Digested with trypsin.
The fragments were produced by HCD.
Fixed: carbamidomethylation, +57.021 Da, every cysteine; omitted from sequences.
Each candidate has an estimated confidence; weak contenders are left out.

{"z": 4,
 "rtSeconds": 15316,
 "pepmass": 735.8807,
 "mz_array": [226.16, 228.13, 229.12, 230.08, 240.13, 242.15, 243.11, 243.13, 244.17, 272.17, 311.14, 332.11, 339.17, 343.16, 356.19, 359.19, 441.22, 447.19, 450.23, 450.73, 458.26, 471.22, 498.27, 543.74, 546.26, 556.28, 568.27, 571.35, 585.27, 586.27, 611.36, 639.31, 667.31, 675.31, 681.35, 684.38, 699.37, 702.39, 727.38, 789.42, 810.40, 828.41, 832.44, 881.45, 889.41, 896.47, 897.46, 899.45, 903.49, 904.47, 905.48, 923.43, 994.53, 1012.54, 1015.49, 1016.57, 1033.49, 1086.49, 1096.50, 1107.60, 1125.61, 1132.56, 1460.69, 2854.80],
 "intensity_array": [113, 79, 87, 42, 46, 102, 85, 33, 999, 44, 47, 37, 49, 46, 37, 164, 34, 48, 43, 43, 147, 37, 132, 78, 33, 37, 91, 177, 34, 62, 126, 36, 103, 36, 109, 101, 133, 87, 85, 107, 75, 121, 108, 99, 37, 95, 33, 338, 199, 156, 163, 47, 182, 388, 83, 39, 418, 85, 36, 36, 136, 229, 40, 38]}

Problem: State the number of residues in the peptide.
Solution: Peptide length = 26 residues.

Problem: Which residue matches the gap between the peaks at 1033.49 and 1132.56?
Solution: gap=99.07; residue=valine (V); residue mass=99.07

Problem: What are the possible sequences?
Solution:
#1 EAQKELEALIQNLDNVVEDSMLVDPK	secure, 99%

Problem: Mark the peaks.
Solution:
mz,ion
244.17,y2 +PK
359.19,y3 +D
458.26,y4 +V
571.35,y5 +L
702.39,y6 +M
789.42,y7 +S
1033.49,y9 +ED
1132.56,y10 +V
1460.69,y13 +DNV
699.37,b6
828.41,b7 +E
899.45,b8 +A
450.23,b8++
1012.54,b9 +L
1125.61,b10 +I
226.16,y2-H2O
684.38,y6-H2O
1015.49,y9-H2O
311.14,b3-H2O
568.27,b5-H2O
681.35,b6-H2O
810.40,b7-H2O
881.45,b8-H2O
441.22,b8-H2O++
994.53,b9-H2O
1107.60,b10-H2O
896.47,b16-NH3++
228.13,int NL
229.12,int LD
230.08,int DN
242.15,int IQ
243.11,int QN
243.13,int EL
332.11,int EDS
343.16,int NLD
356.19,int IQN
447.19,int DSML
450.73,b8++ 13C